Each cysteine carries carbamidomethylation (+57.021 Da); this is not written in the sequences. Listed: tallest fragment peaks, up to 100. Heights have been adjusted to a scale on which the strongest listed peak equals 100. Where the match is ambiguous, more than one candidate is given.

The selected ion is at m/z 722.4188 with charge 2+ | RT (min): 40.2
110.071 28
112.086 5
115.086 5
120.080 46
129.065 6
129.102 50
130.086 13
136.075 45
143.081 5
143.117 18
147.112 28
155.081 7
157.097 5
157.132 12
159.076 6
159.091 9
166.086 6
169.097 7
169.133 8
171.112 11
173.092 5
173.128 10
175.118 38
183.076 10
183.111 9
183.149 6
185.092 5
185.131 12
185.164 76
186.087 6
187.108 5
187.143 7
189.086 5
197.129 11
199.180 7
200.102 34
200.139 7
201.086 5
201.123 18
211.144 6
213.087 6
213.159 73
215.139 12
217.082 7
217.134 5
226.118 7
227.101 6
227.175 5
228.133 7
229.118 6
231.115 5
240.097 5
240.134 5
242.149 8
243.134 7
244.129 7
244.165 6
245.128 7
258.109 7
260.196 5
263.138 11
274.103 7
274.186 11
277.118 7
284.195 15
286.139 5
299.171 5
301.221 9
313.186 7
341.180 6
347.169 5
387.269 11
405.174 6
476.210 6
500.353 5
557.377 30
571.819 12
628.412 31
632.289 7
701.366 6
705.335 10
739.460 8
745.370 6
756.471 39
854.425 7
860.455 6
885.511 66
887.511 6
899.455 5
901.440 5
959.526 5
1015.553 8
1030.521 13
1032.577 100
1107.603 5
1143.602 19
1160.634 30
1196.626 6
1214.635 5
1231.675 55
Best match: VLAQFEQAGLIVR
Match probability: 99%
Mods: none; Elemental formula: C66H110N18O18; Error: -1.0 ppm; Measured neutral mass: 1442.823 Da; Order not shown by the fragments: V1-L2
Ion assignments: 175.118 (y1), 274.186 (y2), 387.269 (y3), 500.353 (y4), 557.377 (y5), 628.412 (y6), 756.471 (y7), 885.511 (y8), 1032.577 (y9), 1160.634 (y10), 1231.675 (y11), 213.159 (b2), 284.195 (b3), 1015.553 (y9-NH3), 1143.602 (y10-NH3), 571.819 (y10-H2O++), 185.164 (a2), 129.065 (int AG), 143.117 (int GL-CO), 171.112 (int GL), 199.180 (int LI-CO), 200.102 (int AQ), 227.175 (int LI), 240.097 (int EQ-H2O), 242.149 (int AGL), 258.109 (int EQ), 277.118 (int FE), 313.186 (int LAQ), 347.169 (int AQF), 405.174 (int QFE), 476.210 (int AQFE), 112.086 (imm(R-NH3)), 120.080 (imm(F))

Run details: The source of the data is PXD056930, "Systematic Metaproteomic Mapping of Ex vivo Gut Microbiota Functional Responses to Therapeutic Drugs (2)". Peptides were generated by digestion with trypsin. Fragmentation by HCD; spectra measured on Orbitrap Exploris 480.